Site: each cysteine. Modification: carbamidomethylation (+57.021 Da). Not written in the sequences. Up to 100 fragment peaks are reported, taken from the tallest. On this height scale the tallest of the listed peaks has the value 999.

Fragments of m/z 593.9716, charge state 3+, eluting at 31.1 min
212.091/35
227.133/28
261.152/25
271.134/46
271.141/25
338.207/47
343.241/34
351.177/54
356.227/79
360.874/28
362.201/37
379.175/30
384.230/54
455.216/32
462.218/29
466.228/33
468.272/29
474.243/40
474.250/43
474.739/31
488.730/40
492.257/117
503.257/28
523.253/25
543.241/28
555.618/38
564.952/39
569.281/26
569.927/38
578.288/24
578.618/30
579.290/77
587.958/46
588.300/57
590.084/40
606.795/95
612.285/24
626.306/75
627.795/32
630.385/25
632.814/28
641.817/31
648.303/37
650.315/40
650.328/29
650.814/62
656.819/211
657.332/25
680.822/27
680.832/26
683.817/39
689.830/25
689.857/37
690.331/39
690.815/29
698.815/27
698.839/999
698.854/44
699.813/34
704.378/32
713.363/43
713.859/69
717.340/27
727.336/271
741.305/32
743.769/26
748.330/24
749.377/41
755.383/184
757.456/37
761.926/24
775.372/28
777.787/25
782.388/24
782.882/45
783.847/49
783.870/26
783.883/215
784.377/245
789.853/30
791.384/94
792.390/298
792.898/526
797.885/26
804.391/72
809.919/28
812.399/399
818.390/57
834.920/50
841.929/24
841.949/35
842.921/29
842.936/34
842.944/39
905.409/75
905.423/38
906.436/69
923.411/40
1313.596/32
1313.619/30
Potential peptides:
1) GVNIPSGHLSTENPTEK (confident)
Elemental formula: C75H122N22O28 | Monoisotopic mass: 1778.8799 Da | Bonds covered: 11 of 16 | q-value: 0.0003 | Observed mass: 1778.893 Da | Order not fixed by the main ion series: G1-V2, H8-L9, P14-K17
Annotated peaks:
b3 271.141
PSGH internal 379.175
b4 384.230
y4 474.250
PSGHL internal 492.257
y10-H2O++ 569.281
y10++ 578.288
PSGHLS internal 579.290
parent-H2O+++ 587.958
y5 588.300
y11++ 606.795
y12++ 650.315
y12++ iso1 650.814
y13-H2O++ 689.830
y13-NH3++ 690.331
y13++ 698.839
y6 717.340
y14++ 755.383
y15++ 812.399
y7 818.390
y8 905.423

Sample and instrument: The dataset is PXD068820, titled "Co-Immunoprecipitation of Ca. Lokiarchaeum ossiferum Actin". Derived from Candidatus Lokiarchaeum ossiferum. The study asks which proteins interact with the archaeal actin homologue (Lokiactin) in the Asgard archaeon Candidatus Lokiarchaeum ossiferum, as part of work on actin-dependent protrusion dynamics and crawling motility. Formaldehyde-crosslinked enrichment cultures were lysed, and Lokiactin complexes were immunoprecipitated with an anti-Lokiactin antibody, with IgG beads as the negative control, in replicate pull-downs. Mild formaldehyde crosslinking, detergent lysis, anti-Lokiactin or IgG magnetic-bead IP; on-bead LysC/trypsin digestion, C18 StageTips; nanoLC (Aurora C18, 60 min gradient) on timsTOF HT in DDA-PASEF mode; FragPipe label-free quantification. The sample: material: formaldehyde-crosslinked cell lysate; treatment: IgG beads (control); extract: immunoprecipitation, on-bead digest. Digestion protease: trypsin. MS/MS acquired on timsTOF HT.